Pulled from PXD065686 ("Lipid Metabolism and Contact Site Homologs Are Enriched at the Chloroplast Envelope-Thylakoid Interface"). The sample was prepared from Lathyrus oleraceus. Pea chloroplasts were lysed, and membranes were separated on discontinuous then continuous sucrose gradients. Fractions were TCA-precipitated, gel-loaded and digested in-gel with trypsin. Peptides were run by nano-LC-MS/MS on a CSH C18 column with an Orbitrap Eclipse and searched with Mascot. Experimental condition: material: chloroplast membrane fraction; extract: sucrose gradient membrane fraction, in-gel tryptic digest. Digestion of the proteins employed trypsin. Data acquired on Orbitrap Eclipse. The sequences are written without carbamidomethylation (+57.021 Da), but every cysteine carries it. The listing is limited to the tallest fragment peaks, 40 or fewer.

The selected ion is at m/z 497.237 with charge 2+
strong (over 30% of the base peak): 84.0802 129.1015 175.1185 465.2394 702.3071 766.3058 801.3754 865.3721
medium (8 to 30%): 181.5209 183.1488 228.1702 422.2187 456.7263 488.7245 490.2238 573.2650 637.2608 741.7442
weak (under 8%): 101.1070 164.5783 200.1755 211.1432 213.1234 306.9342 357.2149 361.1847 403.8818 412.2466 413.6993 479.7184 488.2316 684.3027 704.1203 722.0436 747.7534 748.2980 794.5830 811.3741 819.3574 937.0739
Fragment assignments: 84.08 imm K-NH3; 101.11 a1; 175.12 y1; 200.18 a2; 211.14 b2-NH3; 228.17 b2; 357.21 b3; 361.18 y3; 465.24 parent-CH4SO++; 488.23 parent-H2O++; 488.72 parent-NH3++; 490.22 y4; 573.27 y5-CH4SO; 637.26 y5; 702.31 y6-CH4SO; 748.30 y6-H2O; 766.31 y6; 801.38 y7-CH4SO; 819.36 b7; 865.37 y7
Match: KVEM[Oxidation]EADR
Estimated probability: 0.99
Close rivals: none close
Mods: oxidation on M4 | Formula: C39H68N12O16S | Calculated monoisotopic mass: 992.4597 Da | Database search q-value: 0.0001 | Neutral mass: 992.459 Da | Order not shown by the fragments: A6-D7